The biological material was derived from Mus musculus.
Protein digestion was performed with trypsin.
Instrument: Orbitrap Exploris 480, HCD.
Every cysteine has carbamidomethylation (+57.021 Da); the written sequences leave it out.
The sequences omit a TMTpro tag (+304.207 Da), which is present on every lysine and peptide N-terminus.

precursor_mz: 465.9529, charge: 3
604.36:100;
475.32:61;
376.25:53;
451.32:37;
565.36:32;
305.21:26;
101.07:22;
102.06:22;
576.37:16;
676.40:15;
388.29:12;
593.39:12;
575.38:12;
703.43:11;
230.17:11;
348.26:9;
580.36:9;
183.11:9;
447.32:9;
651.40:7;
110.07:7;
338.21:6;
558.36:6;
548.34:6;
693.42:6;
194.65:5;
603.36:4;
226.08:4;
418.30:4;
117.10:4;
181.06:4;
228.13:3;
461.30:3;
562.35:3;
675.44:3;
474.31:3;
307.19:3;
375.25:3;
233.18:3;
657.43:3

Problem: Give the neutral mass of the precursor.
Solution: The calculation (m/z − 1.00728) × 3 returns 1394.837 Da.

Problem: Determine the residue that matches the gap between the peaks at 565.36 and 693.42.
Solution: The interval measures 128.06 and matches glutamine (Q), residue mass 128.06.

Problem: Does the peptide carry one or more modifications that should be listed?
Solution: No modifications to list.

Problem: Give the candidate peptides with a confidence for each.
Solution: AVEVQNK (0.99)

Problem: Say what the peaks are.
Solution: b3 (604.36), b2 (475.32), b1 (376.25), y1 (451.32), y2 (565.36), tag ion (305.21), imm. Q (101.07), imm. E (102.06), a3 (576.37), y3-NH3 (676.40), b4 (703.43), a1 (348.26), a2 (447.32), y2-NH3 (548.34), y3 (693.42), int(VQ) (228.13)

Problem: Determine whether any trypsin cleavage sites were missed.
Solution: None present.

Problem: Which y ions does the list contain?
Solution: y1, y2 and y3.

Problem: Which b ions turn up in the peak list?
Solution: b1, b2, b3 and b4.

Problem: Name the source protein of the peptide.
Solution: DNA (cytosine-5)-methyltransferase 3A (Dnmt3a, O88508), residues 394 to 400.